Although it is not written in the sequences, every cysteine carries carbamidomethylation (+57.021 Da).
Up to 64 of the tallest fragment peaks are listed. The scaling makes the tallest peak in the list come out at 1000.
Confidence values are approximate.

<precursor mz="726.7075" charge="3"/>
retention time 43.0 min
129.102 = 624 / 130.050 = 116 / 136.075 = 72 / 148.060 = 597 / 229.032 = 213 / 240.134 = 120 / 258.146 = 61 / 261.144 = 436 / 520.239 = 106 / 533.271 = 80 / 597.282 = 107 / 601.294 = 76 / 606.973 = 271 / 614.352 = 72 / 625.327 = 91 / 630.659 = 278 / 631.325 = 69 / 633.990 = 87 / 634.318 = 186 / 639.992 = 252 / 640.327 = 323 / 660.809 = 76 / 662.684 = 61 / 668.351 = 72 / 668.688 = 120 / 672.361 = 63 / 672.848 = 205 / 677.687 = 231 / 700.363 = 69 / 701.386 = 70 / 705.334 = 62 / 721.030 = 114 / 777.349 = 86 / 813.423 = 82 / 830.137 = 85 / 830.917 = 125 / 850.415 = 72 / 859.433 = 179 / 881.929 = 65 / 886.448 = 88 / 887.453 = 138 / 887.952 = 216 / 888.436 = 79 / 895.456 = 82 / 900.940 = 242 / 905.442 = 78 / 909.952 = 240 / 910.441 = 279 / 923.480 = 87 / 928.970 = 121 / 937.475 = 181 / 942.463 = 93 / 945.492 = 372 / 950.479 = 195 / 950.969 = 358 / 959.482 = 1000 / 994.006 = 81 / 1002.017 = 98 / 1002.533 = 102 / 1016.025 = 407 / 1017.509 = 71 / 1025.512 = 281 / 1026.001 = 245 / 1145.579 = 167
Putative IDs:
1. KEFDQEKKANDRLDTVLE - confident
Modifications: none | Precursor mass error: +1.9 ppm | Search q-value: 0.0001 | Protein: Microtubule-associated protein 2 (MAP2, P11137) | Protein positions: 948-965
Annotation:
148.060 y1
261.144 y2
1145.579 y10
701.386 y12^2
887.453 y15^2
1025.512 y17^2
258.146 b2
520.239 b4
777.349 b6
905.442 b7
859.433 b14^2
909.952 b15^2
959.482 b16^2
1016.025 b17^2
130.050 y1-H2O
240.134 b2-H2O
601.294 b10-NH3^2
850.415 b14-H2O^2
900.940 b15-H2O^2
950.479 b16-H2O^2
950.969 b16-NH3^2
721.030 p-NH3^3
887.952 y15^2 13C

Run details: Taxon: Homo sapiens. Recorded for this sample: material: frontal cortex; clinical group: Alzheimer's disease. Proteins were proteolysed with Lys-N. These are HCD spectra acquired on Orbitrap Eclipse.